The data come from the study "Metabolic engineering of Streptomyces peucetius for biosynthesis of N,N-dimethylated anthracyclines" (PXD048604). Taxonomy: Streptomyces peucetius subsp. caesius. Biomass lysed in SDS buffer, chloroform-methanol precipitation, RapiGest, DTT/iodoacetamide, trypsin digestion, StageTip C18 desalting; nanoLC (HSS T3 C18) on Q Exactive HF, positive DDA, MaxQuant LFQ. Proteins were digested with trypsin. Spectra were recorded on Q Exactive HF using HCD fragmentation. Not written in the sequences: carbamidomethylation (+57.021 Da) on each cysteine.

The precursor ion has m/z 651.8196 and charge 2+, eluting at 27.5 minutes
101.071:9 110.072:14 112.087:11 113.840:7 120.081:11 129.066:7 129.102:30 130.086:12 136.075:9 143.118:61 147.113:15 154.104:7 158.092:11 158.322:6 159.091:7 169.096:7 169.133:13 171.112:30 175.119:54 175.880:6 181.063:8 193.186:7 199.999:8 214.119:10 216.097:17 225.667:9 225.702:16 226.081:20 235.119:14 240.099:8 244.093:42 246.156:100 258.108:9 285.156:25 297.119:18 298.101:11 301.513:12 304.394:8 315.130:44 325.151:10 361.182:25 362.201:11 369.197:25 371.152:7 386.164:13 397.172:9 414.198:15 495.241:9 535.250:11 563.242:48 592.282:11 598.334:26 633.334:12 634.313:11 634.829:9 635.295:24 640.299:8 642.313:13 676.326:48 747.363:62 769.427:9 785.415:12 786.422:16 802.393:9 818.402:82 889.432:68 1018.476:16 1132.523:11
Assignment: AVNEAAAISDDAR (confidence 99%)
Monoisotopic mass: 1301.6212 Da | Precursor mass error: +2.7 ppm | Matched intensity: 63% | Precursor neutral mass: 1301.625 Da
Identified fragments:
112.087	imm R-NH3
143.118	a2
158.092	y1-NH3
171.112	b2
175.119	y1
214.119	VN internal
216.097	NE-CO internal
226.081	NE-H2O internal
244.093	NE internal
246.156	y2
285.156	b3
297.119	NEA-H2O internal
315.130	NEA internal
361.182	y3
386.164	NEAA internal
397.172	b4-NH3
414.198	b4
563.242	y5
676.326	y6
747.363	y7
818.402	y8
889.432	y9
1018.476	y10
1132.523	y11